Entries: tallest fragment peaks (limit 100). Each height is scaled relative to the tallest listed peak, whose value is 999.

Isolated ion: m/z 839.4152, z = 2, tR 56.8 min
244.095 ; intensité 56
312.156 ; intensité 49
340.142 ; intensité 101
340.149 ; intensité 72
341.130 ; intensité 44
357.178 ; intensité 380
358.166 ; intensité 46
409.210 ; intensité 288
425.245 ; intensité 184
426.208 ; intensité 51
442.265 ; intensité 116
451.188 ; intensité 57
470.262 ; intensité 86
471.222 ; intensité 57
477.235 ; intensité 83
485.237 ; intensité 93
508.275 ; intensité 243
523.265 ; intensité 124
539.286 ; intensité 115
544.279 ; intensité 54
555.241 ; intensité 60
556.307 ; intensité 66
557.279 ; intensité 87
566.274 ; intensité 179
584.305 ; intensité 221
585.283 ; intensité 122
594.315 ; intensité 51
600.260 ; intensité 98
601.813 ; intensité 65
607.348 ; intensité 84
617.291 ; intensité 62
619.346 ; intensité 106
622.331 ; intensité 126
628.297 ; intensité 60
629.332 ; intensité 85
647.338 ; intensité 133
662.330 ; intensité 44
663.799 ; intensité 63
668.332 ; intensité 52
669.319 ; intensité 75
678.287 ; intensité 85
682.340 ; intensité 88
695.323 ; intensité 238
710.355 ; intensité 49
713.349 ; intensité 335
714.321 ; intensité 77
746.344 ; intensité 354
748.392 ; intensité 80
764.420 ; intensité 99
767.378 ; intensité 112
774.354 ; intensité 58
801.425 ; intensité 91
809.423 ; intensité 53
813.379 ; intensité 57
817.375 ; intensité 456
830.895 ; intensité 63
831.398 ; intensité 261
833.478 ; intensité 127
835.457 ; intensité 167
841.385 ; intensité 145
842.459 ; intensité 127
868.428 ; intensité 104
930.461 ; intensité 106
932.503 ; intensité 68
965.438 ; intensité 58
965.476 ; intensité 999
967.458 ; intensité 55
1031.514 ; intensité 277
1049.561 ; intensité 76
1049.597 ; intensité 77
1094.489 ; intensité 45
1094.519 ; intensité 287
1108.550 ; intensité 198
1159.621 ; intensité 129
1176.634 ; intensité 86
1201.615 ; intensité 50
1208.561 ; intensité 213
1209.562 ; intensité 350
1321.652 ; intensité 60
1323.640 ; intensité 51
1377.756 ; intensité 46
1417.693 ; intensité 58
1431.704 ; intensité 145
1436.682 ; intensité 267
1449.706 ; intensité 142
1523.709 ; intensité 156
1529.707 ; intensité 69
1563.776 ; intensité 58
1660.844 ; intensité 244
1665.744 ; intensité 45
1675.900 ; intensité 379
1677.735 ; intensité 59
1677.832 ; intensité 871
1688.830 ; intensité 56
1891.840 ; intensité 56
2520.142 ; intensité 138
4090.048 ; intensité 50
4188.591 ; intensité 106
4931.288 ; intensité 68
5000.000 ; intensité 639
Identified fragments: y3 +FDK 409.21 | y4 +V 508.28 | y5 +V 607.35 | y6 +C[+57.0215] 767.38 | y7 +T 868.43 | y8 +P 965.48 | y9 +E 1094.52 | y10 +N 1208.56 | y11 +L 1321.65 | y12 +Q 1449.71 | b3 +LDQ 357.18 | b4 +L 470.26 | b5 +N 584.31 | b6 +E 713.35 | y7-NH3^2+ 426.21 | y12-H2O 1431.70 | y13-NH3^2+ 774.35 | b3-NH3 340.15 | a4 442.27 | a5 556.31 | parent-NH3^2+ 830.90 | int. DQLN 471.22 | int. QLNE 485.24 | int. PTC[+57.0215]VV 557.28
Possible sequences:
* LDQLNEPTC[+57.0215]VVFDK - 99%
Mods: carbamidomethylation on C9; Precursor mass error: +4.7 ppm; Backbone bonds with an ion: 10 of 13; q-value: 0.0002; Neutral mass: 1676.816 Da

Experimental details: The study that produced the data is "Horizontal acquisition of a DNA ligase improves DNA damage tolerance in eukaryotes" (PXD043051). The analysed material came from Adineta vaga. The sample: material: whole animal soluble protein extract. The proteins were cleaved with trypsin. Instrument of acquisition: timsTOF Pro.